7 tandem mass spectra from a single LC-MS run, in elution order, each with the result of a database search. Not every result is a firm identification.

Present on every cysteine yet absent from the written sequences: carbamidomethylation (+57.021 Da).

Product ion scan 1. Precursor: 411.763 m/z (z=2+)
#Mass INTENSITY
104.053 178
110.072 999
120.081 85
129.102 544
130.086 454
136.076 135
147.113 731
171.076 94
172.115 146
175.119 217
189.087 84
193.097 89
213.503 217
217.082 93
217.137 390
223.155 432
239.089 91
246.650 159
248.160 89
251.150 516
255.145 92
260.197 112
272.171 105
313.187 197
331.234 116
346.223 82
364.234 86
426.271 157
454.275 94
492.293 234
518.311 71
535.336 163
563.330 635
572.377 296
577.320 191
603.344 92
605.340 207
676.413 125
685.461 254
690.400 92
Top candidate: HLLQAIK
Chance of being right: 0.99
Other candidates: -
Elemental formula: C38H67N11O9
Explained peaks: Imm-H 110.072; y1-H2O 129.102; y1-NH3 130.086; y1 147.113; a2 223.155; b4++ 246.650; b2 251.150; y2 260.197; int(LQA) 313.187; y3 331.234; b3-H2O 346.223; b3 364.234; int(LLQA) 426.271; b4 492.293; a5 535.336; b5 563.330; y5 572.377; b6 676.413; y6 685.461

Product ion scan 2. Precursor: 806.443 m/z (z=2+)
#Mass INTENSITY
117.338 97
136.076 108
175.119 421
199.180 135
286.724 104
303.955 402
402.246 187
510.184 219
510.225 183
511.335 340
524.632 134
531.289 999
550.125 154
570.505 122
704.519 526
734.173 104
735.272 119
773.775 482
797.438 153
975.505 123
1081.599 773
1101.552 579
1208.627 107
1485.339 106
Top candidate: IIQRPVTTGDEGGLR
Chance of being right: 0.90
Other candidates: -
Elemental formula: C68H118N22O23
Explained peaks: y1 175.119; a2 199.180; y4 402.246; b4 511.335; y5 531.289; precursor-H2O++ 797.438; b10 1081.599; y11 1101.552

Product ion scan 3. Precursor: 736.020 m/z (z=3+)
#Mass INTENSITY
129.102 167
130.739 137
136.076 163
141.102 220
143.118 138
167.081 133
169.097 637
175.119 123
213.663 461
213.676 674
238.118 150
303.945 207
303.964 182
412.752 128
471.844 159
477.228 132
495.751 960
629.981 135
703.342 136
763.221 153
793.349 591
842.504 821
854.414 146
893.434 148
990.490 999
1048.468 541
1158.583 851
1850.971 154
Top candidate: KSTCSSAAPSAPAPAMTISENK
Chance of being right: 0.60
Other candidates: none of these, probability 0.40
Explained peaks: y1-H2O 129.102; int(AP-CO) 141.102; int(AP) 169.097; y4 477.228; y9++ 495.751; b8 793.349; y8 893.434; y9 990.490; b11 1048.468; y11 1158.583

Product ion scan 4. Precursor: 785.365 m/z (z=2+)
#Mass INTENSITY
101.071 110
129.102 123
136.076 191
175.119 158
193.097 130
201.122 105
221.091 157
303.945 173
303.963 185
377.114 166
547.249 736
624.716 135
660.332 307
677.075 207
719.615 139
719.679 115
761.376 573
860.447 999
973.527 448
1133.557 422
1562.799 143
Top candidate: GYSECIVTIGGEER
Chance of being right: 0.99
Other candidates: -
Elemental formula: C65H104N18O25S
Explained peaks: Imm-Y 136.076; y1 175.119; a2 193.097; int(VT) 201.122; b2 221.091; int(SEC) 377.114; y5 547.249; y6 660.332; y7 761.376; y8 860.447; y9 973.527; y10 1133.557

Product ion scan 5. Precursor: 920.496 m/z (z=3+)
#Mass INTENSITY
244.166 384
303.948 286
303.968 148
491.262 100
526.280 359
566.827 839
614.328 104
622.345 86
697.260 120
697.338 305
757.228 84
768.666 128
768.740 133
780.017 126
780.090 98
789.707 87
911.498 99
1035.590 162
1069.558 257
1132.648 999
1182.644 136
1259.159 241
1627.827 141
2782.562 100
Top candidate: RLQESPSLSALSETQPPSPARPSVPK
Chance of being right: 0.90
Other candidates: -
Elemental formula: C119H199N35O40
Explained peaks: y2 244.166; b9-NH3++ 491.262; b10-H2O++ 526.280; y11++ 566.827; b5 614.328; y12-NH3++ 622.345; b8 911.498; y10 1035.590; b10 1069.558; y11 1132.648; b11 1182.644; b15 1627.827

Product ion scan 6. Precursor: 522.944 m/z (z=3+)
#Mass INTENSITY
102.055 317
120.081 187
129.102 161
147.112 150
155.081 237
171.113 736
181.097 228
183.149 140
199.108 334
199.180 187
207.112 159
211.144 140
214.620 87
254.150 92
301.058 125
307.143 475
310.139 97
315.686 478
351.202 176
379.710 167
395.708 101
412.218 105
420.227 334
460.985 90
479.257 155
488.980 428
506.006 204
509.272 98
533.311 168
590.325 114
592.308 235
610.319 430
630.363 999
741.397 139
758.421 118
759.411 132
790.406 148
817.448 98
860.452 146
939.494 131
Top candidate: TPPGVSAPTEPLLCK
Chance of being right: 0.99
Other candidates: -
Elemental formula: C69H115N17O22S
Explained peaks: Imm-E 102.055; y1-H2O 129.102; y1 147.112; int(PG) 155.081; a2 171.113; b2-H2O 181.097; int(PL-CO) 183.149; b2 199.108; int(PL) 211.144; int(PGV) 254.150; y2 307.143; y5++ 315.686; int(PPGV) 351.202; int(PGVSA) 412.218; y3 420.227; y8++ 479.257; int(PPGVSA) 509.272; y4 533.311; b7-H2O 592.308; b7 610.319; y5 630.363; y6-H2O 741.397; y6 759.411; b9-H2O 790.406; y7 860.452; y8-H2O 939.494

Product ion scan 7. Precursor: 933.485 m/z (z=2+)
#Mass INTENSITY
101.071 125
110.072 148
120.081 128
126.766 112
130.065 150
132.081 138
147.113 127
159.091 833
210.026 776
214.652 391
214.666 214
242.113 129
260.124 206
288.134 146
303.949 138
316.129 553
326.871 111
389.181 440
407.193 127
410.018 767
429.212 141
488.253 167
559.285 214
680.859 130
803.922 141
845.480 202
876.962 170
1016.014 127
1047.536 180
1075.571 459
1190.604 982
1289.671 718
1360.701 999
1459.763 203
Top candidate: TASFVAVDTELSGLGDRK
Chance of being right: 0.90
Other candidates: -
Elemental formula: C80H132N22O29
Explained peaks: Imm-F 120.081; y1 147.113; b3-H2O 242.113; b3 260.124; b4-H2O 389.181; b4 407.193; b5-H2O 488.253; b6-H2O 559.285; y13++ 680.859; y15++ 803.922; y8 845.480; y10 1075.571; y11 1190.604; y12 1289.671; y13 1360.701; y14 1459.763

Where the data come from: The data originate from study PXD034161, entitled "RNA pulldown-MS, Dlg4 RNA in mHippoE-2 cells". Organism(s): Mus musculus. Sample conditions: strain: mHippoE-2; material: hippocampal cell line lysate; extract: RNA pulldown, streptavidin-agarose, biotin elution. Peptides were produced with trypsin as the protease. The peptides were measured on Q Exactive HF.